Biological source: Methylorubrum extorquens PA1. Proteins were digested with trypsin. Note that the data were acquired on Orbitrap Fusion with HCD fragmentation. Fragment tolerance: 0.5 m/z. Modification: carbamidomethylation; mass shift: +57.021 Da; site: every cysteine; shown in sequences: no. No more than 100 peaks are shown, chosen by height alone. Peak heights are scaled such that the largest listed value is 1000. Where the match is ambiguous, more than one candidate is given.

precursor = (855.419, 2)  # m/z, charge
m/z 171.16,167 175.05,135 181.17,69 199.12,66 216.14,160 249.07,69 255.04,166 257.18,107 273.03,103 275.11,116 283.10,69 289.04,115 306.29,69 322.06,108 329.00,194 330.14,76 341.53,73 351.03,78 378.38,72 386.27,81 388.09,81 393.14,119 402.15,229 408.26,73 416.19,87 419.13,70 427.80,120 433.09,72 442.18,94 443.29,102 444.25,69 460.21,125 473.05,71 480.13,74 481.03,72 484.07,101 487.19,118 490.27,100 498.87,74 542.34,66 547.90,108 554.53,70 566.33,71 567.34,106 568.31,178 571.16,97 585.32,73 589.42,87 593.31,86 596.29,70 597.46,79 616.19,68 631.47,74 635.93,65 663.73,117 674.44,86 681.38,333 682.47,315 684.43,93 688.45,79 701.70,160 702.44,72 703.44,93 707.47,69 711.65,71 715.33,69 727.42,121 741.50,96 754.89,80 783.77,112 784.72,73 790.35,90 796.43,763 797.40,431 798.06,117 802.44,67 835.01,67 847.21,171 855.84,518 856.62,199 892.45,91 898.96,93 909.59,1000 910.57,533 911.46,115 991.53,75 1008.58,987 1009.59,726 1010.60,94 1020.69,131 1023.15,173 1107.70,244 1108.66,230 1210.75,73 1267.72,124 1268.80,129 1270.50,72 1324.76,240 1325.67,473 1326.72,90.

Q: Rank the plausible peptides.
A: IGSQGCVVIDNSSAFR (0.99)

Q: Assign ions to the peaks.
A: 909.59 y8; 1008.58 y9; 796.43 y7; 1009.59 y9 M+1; 910.57 y8 M+1; 797.40 y7 M+1; 681.38 y6; 1107.70 y10; 1324.76 y12; 171.16 b2; 175.05 y1; 1267.72 y11; 393.14 y3; 567.34 y5; 443.29 b5; 684.43 b7-H2O; 892.45 y8-NH3; 674.44 a7; 386.27 b4; 991.53 y9-NH3; 585.32 b6-H2O; 702.44 b7; 554.53 y10++

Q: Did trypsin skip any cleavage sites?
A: Zero missed sites.

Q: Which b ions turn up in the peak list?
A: b2, b4, b5 and b7.

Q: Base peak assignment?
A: The ion y8 accounts for m/z 909.59: the last 8 residues (IDNSSAFR), charge 1+.